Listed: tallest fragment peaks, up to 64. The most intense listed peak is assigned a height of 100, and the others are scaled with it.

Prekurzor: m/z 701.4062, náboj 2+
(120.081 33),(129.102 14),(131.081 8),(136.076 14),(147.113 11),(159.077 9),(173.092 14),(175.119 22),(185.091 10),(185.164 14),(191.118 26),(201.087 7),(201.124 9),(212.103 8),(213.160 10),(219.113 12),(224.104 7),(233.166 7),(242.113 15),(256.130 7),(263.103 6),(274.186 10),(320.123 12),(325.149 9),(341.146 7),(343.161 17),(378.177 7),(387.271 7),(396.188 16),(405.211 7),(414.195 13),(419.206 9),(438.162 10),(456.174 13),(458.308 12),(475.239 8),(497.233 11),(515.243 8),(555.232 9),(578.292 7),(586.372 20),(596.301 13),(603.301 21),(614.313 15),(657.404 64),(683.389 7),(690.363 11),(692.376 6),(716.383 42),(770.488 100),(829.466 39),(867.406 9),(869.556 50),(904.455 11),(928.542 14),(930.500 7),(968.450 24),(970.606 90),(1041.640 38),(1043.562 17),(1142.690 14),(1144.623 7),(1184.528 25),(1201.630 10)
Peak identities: 175.119 y1 +R, 274.186 y2 +V, 387.271 y3 +I, 458.308 y4 +A, 586.372 y5 +Q, 657.404 y6 +A, 770.488 y7 +L, 869.556 y8 +V, 970.606 y9 +T, 1041.640 y10 +A, 1142.690 y11 +T, 159.077 b2 +GT, 242.113 b3-H2O, 343.161 b4-H2O, 414.195 b5-H2O, 515.243 b6-H2O, 614.313 b7-H2O, 131.081 a2, 173.092 int(TA), 185.164 int(VL-CO), 201.124 int(TV), 213.160 int(VL)
Peptide call: GTTTATVLAQAIVR (prob. 99%)
Monoisotopic mass: 1400.7987 Da
Cleavages seen: 12 of 13
Order not shown by the fragments: G1-T2

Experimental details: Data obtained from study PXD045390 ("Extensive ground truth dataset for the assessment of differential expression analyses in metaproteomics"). Protein digestion was performed with trypsin. MS2 spectra: HCD, acquired on Orbitrap Exploris 480.